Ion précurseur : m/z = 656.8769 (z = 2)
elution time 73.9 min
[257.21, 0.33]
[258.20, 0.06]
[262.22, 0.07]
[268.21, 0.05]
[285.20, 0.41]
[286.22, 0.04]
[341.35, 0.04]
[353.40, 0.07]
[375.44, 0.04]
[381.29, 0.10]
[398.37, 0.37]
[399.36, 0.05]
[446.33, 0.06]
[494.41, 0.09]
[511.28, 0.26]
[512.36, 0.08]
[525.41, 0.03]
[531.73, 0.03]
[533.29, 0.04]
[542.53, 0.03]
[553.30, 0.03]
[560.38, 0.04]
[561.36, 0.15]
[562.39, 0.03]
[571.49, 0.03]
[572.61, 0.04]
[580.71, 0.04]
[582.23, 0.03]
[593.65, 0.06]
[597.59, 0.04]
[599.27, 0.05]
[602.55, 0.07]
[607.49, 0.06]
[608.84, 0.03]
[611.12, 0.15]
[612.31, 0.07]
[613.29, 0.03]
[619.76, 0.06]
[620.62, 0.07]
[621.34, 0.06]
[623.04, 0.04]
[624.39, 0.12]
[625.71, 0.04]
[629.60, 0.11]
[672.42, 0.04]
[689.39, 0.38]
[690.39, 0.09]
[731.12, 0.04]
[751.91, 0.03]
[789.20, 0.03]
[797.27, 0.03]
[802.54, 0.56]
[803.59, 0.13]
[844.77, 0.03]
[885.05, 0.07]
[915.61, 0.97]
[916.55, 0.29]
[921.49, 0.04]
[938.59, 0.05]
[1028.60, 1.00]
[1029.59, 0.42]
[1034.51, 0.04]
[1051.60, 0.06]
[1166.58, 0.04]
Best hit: [Carbamidomethyl]-NLILLQDALDK, tentative
Measured neutral mass: 1311.739 Da
What each peak is: 257.21 a2, 262.22 y2, 268.21 b2-NH3, 285.20 b2, 381.29 b3-NH3, 398.37 b3, 399.36 b3 isotope, 446.33 y4, 494.41 b4-NH3, 511.28 b4, 512.36 b4 isotope, 561.36 y5, 562.39 y5 isotope, 571.49 y10(2+), 607.49 b5-NH3, 624.39 b5, 672.42 y6-NH3, 689.39 y6, 690.39 y6 isotope, 802.54 y7, 803.59 y7 isotope, 915.61 y8, 916.55 y8 isotope, 921.49 b8-NH3, 938.59 b8, 1028.60 y9, 1029.59 y9 isotope, 1051.60 b9

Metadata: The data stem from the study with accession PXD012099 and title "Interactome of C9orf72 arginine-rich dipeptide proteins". Sample species: Drosophila melanogaster. Sample details: material: brain (adult neurons); genotype: elavGS-driven polyPR (90-100 repeats) with GSTAP tag; treatment: bait: polyPR; extract: tandem affinity purification (GSTAP). Proteolysis: trypsin. Spectra were acquired by CID fragmentation; the instrument was LTQ Orbitrap Velos. Low-resolution MS/MS; allow 0.5 m/z on fragment masses.